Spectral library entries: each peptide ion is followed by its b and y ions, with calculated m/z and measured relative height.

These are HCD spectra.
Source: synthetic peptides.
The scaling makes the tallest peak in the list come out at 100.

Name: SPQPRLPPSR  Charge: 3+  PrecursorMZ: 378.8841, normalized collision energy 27
175.119	7	y1
185.092	5	b2
228.632	4	y4++
262.151	1	y2
283.656	2	b5++
313.151	1	b3
340.198	2	b6++
359.204	11	y3
363.224	2	y6++
388.724	1	b7++
411.751	100	y7++
456.257	11	y4
475.780	62	y8++
480.767	1	b9++
524.307	48	y9++
566.305	2	b5
569.341	3	y5
679.389	2	b6
776.441	1	b7

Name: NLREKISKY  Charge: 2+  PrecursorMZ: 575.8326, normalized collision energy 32
182.081	14	y1
310.176	22	y2
384.235	4	b3
397.208	10	y3
421.248	4	b7++
485.296	100	b8++
513.278	4	b4
641.373	20	b5
754.457	39	b6
841.489	25	b7

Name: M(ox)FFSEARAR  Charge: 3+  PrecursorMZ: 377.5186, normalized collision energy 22
175.119	2	y1
201.632	1	y3++
237.151	31	y4++
246.156	1	y2
295.111	5	b2
301.672	4	y5++
345.188	56	y6++
418.722	100	y7++
442.180	2	b3
492.257	40	y8++
658.254	1	b5

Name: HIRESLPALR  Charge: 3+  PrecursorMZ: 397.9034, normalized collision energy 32
175.119	38	y1
204.129	4	b3++
228.650	25	y4++
251.150	6	b2
268.651	9	b4++
288.203	10	y2
312.167	33	b5++
359.240	31	y3
368.709	12	b6++
407.251	2	b3
417.235	5	b7++
452.754	5	b8++
456.293	100	y4
471.280	15	y8++
509.296	2	b9++
527.822	57	y9++
536.294	3	b4
569.377	4	y5
623.326	20	b5
656.409	5	y6
736.410	13	b6
785.452	5	y7
904.500	2	b8

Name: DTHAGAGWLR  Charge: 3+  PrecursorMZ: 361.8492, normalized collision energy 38
175.119	99	y1
288.203	100	y2
354.141	29	b3
425.178	10	b4
434.233	1	y8++
474.282	21	y3
482.199	18	b5
531.304	25	y4
553.237	3	b6
610.258	1	b7
659.362	4	y6
730.399	4	y7

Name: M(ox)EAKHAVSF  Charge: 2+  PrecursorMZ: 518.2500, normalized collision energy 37
166.086	81	y1
253.118	100	y2
277.085	22	b2
307.142	14	b5++
342.660	32	b6++
348.122	15	b3
352.187	2	y3
392.195	7	b7++
435.711	5	b8++
476.217	6	b4
560.283	7	y5
613.276	7	b5
684.313	39	b6
688.378	5	y6
759.415	10	y7
783.382	16	b7
870.414	4	b8
888.457	5	y8